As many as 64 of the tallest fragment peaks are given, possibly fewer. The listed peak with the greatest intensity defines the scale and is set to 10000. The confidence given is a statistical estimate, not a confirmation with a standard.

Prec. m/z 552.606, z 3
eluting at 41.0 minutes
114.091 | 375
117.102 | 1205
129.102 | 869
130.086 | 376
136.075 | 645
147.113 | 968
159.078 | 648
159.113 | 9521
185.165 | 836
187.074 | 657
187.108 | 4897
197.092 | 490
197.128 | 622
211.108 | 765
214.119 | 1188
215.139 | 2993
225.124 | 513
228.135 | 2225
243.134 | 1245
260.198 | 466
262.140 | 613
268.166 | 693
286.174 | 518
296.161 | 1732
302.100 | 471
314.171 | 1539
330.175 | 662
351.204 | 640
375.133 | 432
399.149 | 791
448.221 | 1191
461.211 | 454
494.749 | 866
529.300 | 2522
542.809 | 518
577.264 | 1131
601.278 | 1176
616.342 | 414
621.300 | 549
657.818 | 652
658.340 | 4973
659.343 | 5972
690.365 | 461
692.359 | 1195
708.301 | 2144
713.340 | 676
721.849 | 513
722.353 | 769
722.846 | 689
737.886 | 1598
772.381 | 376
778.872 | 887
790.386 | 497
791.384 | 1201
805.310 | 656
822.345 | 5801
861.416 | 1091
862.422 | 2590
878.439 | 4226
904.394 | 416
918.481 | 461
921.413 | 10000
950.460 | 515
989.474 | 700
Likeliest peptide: VNQIGSVTESLQAC[Carbamidomethyl]K plus a sodium ion in place of a proton (+21.982 Da), site not determined
Match probability: 20%
Alternative assignments: VNQIGSVTESIQAC[Carbamidomethyl]K with a sodium ion in place of a proton (+21.982 Da) (unlocalised) [20%]; another sequence or form [60%]
The I/L forms fit the peaks equally well.
Measured neutral mass: 1654.796 Da
Ions assigned, taking the likeliest candidate: 214.119: b2 | 601.278: y11^2 | 147.113: y1 | 778.872: y14^2 | 129.102: y1-18 | 722.353: y13^2 13C | 713.340: y13-17^2 | 657.818: y12^2 | 950.460: b9 | 721.849: y13^2 | 197.092: b2-17 | 130.086: y1-17

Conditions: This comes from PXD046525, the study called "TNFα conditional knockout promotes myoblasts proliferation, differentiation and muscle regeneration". The sample is from Mus musculus. Recorded for this sample: material: primary myoblasts; genotype: floxed control (Tnf flox); time: 2 days differentiation; extract: cytoplasmic protein fraction. Digestion enzyme: trypsin. Which instrument and fragmentation? Orbitrap Exploris 480 and HCD.